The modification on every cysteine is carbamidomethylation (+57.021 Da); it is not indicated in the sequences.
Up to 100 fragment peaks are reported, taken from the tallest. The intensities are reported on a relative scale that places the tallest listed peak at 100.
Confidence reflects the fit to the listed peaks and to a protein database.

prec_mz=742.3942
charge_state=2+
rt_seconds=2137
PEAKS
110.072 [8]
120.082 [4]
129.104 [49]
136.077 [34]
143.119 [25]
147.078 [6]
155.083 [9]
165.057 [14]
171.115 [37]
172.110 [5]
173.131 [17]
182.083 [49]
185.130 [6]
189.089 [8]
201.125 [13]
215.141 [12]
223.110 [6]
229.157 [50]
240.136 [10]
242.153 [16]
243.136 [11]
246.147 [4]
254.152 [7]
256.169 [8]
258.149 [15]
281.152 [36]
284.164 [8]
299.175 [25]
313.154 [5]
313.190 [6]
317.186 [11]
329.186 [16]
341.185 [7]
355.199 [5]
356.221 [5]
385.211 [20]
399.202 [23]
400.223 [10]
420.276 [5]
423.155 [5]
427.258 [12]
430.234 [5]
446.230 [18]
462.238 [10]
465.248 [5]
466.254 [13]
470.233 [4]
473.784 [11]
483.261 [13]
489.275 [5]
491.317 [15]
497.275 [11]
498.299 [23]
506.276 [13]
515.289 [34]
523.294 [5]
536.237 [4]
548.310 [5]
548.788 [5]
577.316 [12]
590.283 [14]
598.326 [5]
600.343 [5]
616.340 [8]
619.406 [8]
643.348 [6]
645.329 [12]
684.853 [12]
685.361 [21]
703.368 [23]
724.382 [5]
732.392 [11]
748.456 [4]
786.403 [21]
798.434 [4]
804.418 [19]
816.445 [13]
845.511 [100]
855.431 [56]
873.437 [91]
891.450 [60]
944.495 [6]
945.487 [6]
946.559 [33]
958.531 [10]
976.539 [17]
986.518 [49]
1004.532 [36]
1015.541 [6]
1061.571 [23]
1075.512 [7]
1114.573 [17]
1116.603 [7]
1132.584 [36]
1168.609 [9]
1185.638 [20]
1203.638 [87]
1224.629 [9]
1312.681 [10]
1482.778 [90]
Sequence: STKEGSITSIQAVY
Estimated probability: 99%
Could also be: n/a
PTMs: none
Mass error: +11.6 ppm
Intensity explained: 38%
Precursor neutral mass: 1482.774 Da
Order not shown by the fragments: S1-T2, G5-S6, Q11-A12
Labelled peaks: b9-18 at 873.437, b12 at 1203.638, b9 at 891.450, b10-18 at 986.518, y1 at 182.083, b10 at 1004.532, y2 at 281.152, Y immonium at 136.077, b3-18 at 299.175, b7 at 703.368, b7-18 at 685.361, b8-18 at 786.403, b8 at 804.418, b4 at 446.230, a10 at 976.539, int. SIQ at 329.186, int. GSI at 258.149, b6 at 590.283, b3 at 317.186, int. GSI-18 at 240.136, int. SIQA at 400.223, y4-18 at 462.238, b2 at 189.089, int. IQA at 313.190, int. TSIQ at 430.234

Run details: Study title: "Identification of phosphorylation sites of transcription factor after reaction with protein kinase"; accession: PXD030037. Organism: Malus domestica. Recorded for this sample: extract: in-gel chymotrypsin digest. The digest was prepared with chymotrypsin. For these measurements the instrument was Q Exactive.